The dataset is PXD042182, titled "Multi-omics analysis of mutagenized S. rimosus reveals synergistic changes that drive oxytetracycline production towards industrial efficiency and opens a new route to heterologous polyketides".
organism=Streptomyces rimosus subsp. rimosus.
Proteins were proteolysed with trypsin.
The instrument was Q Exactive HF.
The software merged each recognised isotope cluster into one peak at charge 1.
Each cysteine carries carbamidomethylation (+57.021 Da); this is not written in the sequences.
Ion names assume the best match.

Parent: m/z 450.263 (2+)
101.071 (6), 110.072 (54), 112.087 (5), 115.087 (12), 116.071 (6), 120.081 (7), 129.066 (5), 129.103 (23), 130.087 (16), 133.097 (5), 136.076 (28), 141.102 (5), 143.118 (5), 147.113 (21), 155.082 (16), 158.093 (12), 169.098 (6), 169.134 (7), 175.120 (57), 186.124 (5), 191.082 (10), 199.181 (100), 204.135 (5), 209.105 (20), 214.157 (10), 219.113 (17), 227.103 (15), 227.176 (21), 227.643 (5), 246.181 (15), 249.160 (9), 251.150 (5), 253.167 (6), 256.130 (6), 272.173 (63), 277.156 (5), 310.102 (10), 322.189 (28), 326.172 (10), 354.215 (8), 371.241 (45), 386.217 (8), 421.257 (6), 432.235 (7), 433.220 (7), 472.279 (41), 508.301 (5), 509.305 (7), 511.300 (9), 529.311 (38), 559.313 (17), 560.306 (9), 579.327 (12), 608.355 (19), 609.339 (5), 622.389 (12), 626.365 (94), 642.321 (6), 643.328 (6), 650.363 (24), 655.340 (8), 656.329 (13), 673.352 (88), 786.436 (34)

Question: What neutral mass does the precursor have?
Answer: 898.511 Da; that is (m/z − 1.00728) times 2.

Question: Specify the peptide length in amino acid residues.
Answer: 8 residues.

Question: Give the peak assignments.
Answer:
147.113	y1
246.181	y2
472.279	y4
559.313	y5
673.352	y6
786.436	y7
227.176	b2
129.103	y1-18
130.087	y1-17
655.340	y6-18
656.329	y6-17
199.181	a2
326.172	int. PEV

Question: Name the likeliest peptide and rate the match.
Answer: {"LLNSPEVK": "99%"}

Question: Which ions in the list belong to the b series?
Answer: b2.

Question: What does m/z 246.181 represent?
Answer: Assignment for m/z 246.181: y2, i.e. the last 2 residues (VK), charge 1+.

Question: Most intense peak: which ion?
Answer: The peak at m/z 199.181 belongs to a2, i.e. the first 2 residues (LL), charge 1+, minus CO.

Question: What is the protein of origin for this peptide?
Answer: Lipoprotein (SRIMR7_33985, A0ABY3ZBL7), residues 258 to 265.